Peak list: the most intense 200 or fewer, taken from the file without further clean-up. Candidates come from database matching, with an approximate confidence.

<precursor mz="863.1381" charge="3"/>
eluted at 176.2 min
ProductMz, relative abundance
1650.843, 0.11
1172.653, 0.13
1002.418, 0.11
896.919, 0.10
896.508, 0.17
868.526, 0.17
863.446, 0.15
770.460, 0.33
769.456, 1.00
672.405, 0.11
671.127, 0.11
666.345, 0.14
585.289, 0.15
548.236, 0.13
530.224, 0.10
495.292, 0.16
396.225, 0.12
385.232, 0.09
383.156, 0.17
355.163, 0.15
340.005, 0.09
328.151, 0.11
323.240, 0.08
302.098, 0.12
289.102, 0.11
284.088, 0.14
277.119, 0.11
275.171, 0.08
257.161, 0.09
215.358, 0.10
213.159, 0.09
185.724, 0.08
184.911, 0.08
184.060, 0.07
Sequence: EGDVFPETEKVIVYLVPAINVQK (confidence 90%)
Modified residues: none | Formula: C120H191N27O36 | Calculated mass: 2586.3945 Da | Bonds covered: 6 of 22 | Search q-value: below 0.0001 | Organism: Chlorobaculum tepidum | Neutral mass: 2586.392 Da | Order taken from the database: E1-D3, V4-F5, P6-L15, A18-V21, Q22-K23
Interpreted peaks:
| m/z | ion |
|---|---|
| 213.159 | internal VI |
| 257.161 | y2-H2O |
| 275.171 | y2 |
| 284.088 | b3-H2O |
| 302.098 | b3 |
| 328.151 | internal PET |
| 383.156 | b4-H2O |
| 385.232 | y7++ |
| 396.225 | internal PAIN |
| 495.292 | internal PAINV |
| 530.224 | b5-H2O |
| 548.236 | b5 |
| 585.289 | internal PETEK |
| 672.405 | y6 |
| 769.456 | y7 |
| 770.460 | y7 M+1 |
| 868.526 | y8 |

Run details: Species of origin: Chlorobaculum tepidum TLS. Sample details: material: whole cell lysate; time: 40 hours post incubation. Digestion of the proteins employed trypsin. Fragmentation was carried out by HCD.